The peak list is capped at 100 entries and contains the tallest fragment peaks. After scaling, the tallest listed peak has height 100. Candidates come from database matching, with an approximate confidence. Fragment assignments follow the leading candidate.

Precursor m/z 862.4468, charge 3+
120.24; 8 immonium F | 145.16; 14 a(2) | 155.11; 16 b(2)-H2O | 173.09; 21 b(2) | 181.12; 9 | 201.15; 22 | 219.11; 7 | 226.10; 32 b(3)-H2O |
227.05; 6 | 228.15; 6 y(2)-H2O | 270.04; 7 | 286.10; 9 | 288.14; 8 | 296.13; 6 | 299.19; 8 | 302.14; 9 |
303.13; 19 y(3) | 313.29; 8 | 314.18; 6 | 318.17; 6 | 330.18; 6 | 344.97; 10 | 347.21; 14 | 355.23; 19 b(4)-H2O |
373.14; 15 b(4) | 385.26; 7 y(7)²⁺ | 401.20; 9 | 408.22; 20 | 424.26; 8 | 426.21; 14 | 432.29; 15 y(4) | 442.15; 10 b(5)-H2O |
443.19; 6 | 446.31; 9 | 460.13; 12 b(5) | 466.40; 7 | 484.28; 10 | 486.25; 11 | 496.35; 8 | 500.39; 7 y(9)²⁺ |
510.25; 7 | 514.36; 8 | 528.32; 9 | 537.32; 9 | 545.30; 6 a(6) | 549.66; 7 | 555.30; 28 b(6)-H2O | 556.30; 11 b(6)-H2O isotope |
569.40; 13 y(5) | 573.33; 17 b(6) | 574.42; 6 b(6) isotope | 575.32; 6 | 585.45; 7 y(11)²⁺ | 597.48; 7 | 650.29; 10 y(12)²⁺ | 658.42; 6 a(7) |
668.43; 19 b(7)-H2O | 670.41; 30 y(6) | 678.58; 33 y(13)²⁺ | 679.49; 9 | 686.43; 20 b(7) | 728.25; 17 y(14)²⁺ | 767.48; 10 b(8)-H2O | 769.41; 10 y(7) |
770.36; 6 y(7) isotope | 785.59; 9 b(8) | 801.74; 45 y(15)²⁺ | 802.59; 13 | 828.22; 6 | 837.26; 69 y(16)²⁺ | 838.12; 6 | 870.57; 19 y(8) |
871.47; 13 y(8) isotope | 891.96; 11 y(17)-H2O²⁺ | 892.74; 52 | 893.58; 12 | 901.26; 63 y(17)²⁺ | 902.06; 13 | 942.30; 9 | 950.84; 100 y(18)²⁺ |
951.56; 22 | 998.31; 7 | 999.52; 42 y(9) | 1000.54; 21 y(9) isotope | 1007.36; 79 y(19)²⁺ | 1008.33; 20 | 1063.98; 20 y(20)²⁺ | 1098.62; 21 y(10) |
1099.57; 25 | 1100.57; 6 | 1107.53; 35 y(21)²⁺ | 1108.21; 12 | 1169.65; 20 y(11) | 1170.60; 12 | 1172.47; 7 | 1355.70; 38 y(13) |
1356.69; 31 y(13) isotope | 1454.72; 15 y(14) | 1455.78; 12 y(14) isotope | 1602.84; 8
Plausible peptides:
1. ATAESLLVQAFVGEAVETVTHEGAR [99%]
Molecular formula: C112H181N31O39; Theoretical neutral mass: 2584.3133 Da; Mass error: +2.0 ppm; Matched intensity: 68%; Cleavages seen: 20 of 24; Stretches of unproven order: A1-T2, A3-E4, G23-R25

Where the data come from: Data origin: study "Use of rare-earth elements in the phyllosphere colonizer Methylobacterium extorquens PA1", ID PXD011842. The specimen is from Methylorubrum extorquens PA1. Protease: trypsin. The instrument was Orbitrap Fusion, and the fragmentation method was HCD. Fragments were measured at unit resolution, so match them within 0.5 m/z.